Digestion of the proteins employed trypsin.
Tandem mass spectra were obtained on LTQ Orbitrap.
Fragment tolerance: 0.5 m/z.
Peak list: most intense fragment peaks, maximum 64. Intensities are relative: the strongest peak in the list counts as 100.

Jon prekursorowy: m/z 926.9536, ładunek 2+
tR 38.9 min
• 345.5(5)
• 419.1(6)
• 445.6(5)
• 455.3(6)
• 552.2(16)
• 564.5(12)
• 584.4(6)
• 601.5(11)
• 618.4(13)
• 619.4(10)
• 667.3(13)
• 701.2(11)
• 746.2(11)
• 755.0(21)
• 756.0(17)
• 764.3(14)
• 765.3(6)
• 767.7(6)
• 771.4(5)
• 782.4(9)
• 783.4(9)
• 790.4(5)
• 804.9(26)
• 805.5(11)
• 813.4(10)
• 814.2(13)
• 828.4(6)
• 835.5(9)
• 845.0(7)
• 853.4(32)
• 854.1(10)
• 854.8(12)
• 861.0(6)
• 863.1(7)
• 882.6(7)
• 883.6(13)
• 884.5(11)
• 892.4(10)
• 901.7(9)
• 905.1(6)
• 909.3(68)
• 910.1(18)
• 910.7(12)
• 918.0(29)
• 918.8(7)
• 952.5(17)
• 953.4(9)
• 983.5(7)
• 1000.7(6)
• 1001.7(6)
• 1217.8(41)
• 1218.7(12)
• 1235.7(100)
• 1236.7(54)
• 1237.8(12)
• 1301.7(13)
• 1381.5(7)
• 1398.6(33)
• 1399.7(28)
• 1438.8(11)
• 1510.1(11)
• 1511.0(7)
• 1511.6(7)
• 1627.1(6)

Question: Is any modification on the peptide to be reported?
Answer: None to report.

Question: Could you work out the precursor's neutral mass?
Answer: 1851.893 Da [(m/z − 1.00728) × 2].

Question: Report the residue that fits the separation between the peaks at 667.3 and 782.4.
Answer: Spacing 115.1 -> aspartate (D), residue mass 115.0.

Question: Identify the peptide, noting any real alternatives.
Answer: {"NIVQYPSVVADDHHMK": 0.99}

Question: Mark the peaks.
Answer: 552.2 [y4]; 667.3 [y5]; 782.4 [y6]; 853.4 [y7]; 952.5 [y8]; 1235.7 [y11]; 1398.6 [y12]; 813.4 [y14++]; 455.3 [b4]; 1000.7 [b9]; 1301.7 [b12]; 1438.8 [b13]; 835.5 [y7-H2O]; 755.0 [y13-H2O++]; 861.0 [y15-H2O++]; 983.5 [b9-NH3]; 618.4 [b5 or y11++]; 764.3 [y6-H2O or y13++]; 918.0 [p-H2O++]; 953.4 [y8 iso1]; 1236.7 [y11 iso1]; 1399.7 [y12 iso1]

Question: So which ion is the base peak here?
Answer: The ion y11 accounts for m/z 1235.7: the last 11 residues (PSVVADDHHMK), charge 1+.

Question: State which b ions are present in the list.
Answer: b4, b9, b12 and b13.

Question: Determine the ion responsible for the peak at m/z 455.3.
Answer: m/z 455.3 is assigned as b4, that is, the first 4 residues (NIVQ), charge 1+.

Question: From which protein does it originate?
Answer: Serine/threonine-protein kinase RCK2 (RCK2, P38623), residues 55 to 70.